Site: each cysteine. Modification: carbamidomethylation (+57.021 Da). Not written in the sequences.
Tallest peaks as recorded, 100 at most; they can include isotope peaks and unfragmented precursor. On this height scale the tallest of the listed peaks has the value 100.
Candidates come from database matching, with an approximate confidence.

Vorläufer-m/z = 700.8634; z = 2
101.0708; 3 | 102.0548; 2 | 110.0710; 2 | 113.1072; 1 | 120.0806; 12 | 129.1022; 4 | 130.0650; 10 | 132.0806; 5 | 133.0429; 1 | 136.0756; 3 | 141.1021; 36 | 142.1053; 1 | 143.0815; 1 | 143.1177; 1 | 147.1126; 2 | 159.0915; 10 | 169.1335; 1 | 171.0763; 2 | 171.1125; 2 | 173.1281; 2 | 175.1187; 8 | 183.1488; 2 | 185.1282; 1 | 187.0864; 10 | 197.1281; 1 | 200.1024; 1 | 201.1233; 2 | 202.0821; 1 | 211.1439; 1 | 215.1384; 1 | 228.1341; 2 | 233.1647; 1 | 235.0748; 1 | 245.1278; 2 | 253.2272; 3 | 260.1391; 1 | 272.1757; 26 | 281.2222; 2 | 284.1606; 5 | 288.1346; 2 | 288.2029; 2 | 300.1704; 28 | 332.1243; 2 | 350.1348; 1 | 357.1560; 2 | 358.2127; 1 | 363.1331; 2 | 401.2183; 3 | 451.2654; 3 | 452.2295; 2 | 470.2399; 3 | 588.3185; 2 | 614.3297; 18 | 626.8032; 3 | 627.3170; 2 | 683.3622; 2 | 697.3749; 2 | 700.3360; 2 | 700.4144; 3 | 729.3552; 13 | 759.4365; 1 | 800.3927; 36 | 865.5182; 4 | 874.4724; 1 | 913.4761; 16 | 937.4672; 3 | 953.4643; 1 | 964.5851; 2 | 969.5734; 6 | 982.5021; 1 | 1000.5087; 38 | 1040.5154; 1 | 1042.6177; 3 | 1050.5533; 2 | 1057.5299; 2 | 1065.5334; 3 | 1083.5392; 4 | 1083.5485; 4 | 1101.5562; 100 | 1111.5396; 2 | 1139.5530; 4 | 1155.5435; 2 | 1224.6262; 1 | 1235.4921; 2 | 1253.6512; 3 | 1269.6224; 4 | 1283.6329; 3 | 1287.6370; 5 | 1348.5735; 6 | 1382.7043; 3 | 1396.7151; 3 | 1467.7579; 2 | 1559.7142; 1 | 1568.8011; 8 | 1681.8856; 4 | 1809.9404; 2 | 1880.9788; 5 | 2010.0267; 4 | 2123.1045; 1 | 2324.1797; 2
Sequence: LWTSLADYYIR - almost certain
Molecular formula: C67H97N15O18; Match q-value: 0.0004; Observed mass: 1399.712 Da
Explained peaks: 175.1187 (y1), 288.2029 (y2), 451.2654 (y3), 614.3297 (y4), 729.3552 (y5), 800.3927 (y6), 913.4761 (y7), 1000.5087 (y8), 1101.5562 (y9), 1287.6370 (y10), 300.1704 (b2), 401.2183 (b3), 982.5021 (y8-H2O), 1083.5485 (y9-H2O), 1269.6224 (y10-H2O), 470.2399 (b4-H2O), 272.1757 (a2), 173.1281 (internal-SL-CO), 185.1282 (internal-LA), 201.1233 (internal-SL), 260.1391 (internal-WT-CO), 288.1346 (internal-WT), 350.1348 (internal-ADY), 136.0756 (Y immonium), 159.0915 (W immonium)

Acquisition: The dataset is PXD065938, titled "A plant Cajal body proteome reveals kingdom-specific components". The biological source of the sample is Nicotiana benthamiana. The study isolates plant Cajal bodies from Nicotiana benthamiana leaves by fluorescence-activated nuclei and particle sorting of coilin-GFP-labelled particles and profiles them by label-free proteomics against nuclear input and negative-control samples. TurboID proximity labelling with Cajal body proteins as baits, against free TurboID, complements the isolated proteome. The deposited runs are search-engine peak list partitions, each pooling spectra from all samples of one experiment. Sample conditions: material: leaf nuclear fractions and isolated Cajal bodies; extract: fluorescence-activated sorted nuclei and particles, crosslink reversed; method: label-free, Orbitrap Exploris 480, top20 HCD; pooled peak list. Protein digestion was performed with trypsin. Multiply charged fragments may be listed at their singly charged m/z, since the data were charge-deconvoluted.